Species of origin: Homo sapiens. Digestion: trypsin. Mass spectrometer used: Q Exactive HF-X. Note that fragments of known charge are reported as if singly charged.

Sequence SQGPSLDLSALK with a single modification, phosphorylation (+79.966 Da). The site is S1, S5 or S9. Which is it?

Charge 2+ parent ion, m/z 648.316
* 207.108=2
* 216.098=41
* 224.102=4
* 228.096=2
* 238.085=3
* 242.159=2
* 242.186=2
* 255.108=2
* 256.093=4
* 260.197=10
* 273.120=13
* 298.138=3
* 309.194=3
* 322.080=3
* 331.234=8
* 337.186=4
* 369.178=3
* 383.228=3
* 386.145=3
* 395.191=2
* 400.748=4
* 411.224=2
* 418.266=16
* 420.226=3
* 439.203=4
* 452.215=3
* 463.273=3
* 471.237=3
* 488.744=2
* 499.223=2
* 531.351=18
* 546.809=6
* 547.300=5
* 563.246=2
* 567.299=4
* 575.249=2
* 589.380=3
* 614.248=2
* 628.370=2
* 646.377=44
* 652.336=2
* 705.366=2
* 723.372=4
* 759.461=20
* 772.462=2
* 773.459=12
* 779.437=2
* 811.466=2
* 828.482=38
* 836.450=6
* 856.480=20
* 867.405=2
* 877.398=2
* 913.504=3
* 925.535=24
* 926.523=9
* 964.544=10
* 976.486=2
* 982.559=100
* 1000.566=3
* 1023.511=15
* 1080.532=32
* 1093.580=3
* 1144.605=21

The observation of b2 at 216.098, y9 at 1023.511 and y10 at 1080.532 is consistent with S5 and inconsistent with S1. Modification at S5 explains y5 at 531.351, y6 at 646.377 and y7 at 759.461; modification at S9 does not. The modified residue is S5: SQGPS[Phospho]LDLSALK.

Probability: 0.99
Fragment ions:
260.197: y2
331.234: y3
418.266: y4
531.351: y5
646.377: y6
759.461: y7
1023.511: y9
1080.532: y10
216.098: b2
273.120: b3
242.186: y2-18
628.370: y6-18
828.482: y8-98
925.535: y9-98
463.273: y9-98^2
982.559: y10-98
255.108: b3-18
256.093: b3-17
322.080: int. GPS[Phospho]